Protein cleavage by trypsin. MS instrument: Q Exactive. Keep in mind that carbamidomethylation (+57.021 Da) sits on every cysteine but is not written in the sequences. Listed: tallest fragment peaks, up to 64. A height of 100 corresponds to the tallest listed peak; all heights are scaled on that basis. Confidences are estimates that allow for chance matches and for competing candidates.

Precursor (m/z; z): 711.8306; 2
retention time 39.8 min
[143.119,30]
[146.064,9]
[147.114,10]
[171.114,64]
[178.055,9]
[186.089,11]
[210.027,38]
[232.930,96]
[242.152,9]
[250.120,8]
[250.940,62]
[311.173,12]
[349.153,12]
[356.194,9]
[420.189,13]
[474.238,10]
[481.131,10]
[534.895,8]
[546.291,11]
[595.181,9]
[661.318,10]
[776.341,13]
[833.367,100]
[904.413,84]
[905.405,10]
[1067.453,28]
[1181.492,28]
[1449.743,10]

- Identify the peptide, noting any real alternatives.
  VAANYAGN(+0.98)DEAAQK, 0.98

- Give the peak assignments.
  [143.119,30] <a(2)>
[146.064,9] <?>
[147.114,10] <y(1)>
[171.114,64] <b(2)>
[178.055,9] <?>
[186.089,11] <int. AN>
[210.027,38] <?>
[232.930,96] <?>
[242.152,9] <b(3)>
[250.120,8] <?>
[250.940,62] <?>
[311.173,12] <?>
[349.153,12] <int. ANY>
[356.194,9] <b(4)>
[420.189,13] <int. AANY>
[474.238,10] <?>
[481.131,10] <?>
[534.895,8] <?>
[546.291,11] <y(5)>
[595.181,9] <?>
[661.318,10] <y(6)>
[776.341,13] <y(7)>
[833.367,100] <y(8)>
[904.413,84] <y(9)>
[905.405,10] <?>
[1067.453,28] <y(10)>
[1181.492,28] <y(11)>
[1449.743,10] <?>

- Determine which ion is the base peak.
  The ion observed at m/z 833.367 is y(8). It represents the last 8 residues (GNDEAAQK), charge 1+.